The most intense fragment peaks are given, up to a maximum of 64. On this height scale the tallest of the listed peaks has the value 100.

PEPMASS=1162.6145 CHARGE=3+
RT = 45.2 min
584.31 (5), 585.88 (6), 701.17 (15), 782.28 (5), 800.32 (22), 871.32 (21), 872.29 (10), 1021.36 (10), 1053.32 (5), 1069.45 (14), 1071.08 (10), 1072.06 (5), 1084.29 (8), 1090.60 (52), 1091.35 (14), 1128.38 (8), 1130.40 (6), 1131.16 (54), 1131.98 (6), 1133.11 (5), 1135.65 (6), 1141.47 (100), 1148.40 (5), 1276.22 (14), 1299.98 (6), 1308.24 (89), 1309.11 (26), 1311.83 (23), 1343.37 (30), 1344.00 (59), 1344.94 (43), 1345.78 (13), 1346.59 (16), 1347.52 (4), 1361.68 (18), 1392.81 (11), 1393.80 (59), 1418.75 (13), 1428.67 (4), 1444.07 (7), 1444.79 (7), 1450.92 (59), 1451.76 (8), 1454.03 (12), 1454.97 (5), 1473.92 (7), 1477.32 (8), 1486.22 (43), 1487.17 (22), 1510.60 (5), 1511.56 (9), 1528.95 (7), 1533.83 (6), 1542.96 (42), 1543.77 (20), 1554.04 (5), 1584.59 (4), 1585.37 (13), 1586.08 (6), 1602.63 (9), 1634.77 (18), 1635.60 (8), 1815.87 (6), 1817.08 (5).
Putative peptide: TDGKLADVAPTM(ox)LDLLNVEKPAEMTGESLIVKA - 95%
PTMs: oxidation on M12; Molecular formula: C151H257N37O52S2; Calculated monoisotopic mass: 3484.8045 Da; Intensity explained: 48%; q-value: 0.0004; Source protein: 2,3-bisphosphoglycerate-independent phosphoglycerate mutase (gpmI, A0A2T5IN72); Protein positions: 478-510; Organism: Trichococcus patagoniensis
Ions assigned:
b(7): 701.17
b(8)-H2O: 782.28
b(8): 800.32
b(9): 871.32
b(9) 13C: 872.29
y(19)^2: 1021.36
b(11): 1069.45
b(20)^2: 1071.08
y(31)^3 or b(31)^3: 1090.60
y(21)^2: 1135.65
b(24)-H2O^2: 1276.22
y(24)^2: 1308.24
y(25)^2: 1344.00
b(27)^2: 1428.67
b(14): 1444.79
y(27)^2: 1450.92
y(28)-H2O^2: 1477.32
y(28)^2: 1486.22
b(29)^2: 1528.95
y(29)-H2O^2: 1533.83
y(29)^2: 1542.96
b(30)^2: 1585.37
y(15): 1602.63
b(31)^2: 1634.77
y(17): 1815.87

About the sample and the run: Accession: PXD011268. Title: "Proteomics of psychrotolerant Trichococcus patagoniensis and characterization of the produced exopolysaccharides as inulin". Sample source (organism): Trichococcus patagoniensis. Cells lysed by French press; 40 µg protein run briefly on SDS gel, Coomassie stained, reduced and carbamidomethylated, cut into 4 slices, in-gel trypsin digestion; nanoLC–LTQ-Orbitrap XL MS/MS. Experimental condition: strain: DSM 18806T; material: cells; treatment: growth at 30 °C; extract: French press lysate, in-gel tryptic digest; fraction: gel slice b. Peptides were produced with trypsin as the protease. Method used for fragmentation: CID. Low-resolution MS/MS; allow 0.5 m/z on fragment masses.